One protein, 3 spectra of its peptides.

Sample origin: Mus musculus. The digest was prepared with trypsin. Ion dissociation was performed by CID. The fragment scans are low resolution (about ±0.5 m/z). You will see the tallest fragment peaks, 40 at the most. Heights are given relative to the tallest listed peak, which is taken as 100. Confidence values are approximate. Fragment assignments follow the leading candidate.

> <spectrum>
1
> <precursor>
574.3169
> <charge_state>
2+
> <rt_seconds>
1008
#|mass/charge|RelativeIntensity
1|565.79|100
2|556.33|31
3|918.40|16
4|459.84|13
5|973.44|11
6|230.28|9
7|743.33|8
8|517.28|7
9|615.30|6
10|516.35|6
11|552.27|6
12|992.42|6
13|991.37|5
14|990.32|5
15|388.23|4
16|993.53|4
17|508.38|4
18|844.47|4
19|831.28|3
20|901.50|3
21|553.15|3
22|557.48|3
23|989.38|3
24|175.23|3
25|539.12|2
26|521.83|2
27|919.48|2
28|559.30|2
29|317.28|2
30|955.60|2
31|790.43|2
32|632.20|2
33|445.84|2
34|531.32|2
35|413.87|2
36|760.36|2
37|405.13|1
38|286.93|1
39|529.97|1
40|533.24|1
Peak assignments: y(1) = 175.23 | b(1) = 317.28 | y(3) = 405.13 | b(3) = 516.35 | b(5) = 743.33 | y(7) = 831.28 | b(6) = 844.47 | b(7)-H2O = 955.60 | b(7) = 973.44
Shortlist:
#1 [TMT6plex]-SAQVQTER (confidence 0.99)

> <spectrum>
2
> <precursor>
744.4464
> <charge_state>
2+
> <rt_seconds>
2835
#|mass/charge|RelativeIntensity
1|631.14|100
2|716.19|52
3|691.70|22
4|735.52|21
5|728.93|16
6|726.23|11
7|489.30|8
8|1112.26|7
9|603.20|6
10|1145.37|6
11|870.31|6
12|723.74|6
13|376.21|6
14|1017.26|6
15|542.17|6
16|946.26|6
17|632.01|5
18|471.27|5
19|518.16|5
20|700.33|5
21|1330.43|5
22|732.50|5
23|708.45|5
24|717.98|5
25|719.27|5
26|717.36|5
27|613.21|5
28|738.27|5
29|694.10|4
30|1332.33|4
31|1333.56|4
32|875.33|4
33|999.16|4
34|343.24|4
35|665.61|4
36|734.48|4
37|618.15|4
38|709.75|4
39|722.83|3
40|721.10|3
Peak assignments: b(1) = 343.24 | y(1) = 376.21 | y(2) = 489.30 | b(3) = 542.17 | b(4) = 613.21 | y(3) = 618.15 | parent-H2O++ = 735.52 | b(6) = 870.31 | y(5) = 875.33 | y(6) = 946.26 | b(8) = 1112.26 | y(8) = 1145.37
Shortlist:
#1 [TMT6plex]-LQAAQEELK[TMT6plex] (confidence 0.99)

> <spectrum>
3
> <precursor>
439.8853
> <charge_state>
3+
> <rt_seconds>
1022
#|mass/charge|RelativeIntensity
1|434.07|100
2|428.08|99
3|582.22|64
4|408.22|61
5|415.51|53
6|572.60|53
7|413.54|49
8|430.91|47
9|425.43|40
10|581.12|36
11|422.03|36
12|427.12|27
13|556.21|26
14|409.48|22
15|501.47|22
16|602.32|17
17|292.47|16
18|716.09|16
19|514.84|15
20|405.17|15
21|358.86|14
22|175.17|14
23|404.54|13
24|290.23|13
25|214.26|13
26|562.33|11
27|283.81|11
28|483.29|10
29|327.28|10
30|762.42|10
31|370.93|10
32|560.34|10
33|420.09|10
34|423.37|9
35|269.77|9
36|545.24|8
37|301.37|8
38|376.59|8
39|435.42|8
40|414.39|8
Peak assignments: y(1) = 175.17 | y(3)++ = 214.26 | y(4)-H2O++ = 269.77 | y(2) = 290.23 | y(5)++ = 358.86 | y(6)++ = 409.48 | y(3) = 427.12 | parent-H2O+++ = 434.07 | b(3)-H2O = 483.29 | b(3) = 501.47 | b(7)++ = 514.84 | y(4) = 556.21 | b(8)++ = 572.60 | b(4) = 602.32 | y(5) = 716.09 | b(5) = 762.42
Shortlist:
#1 [TMT6plex]-ALSTC[Carbamidomethyl]EHDR (confidence 0.99)

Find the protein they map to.
Rootletin (Crocc, Q8CJ40).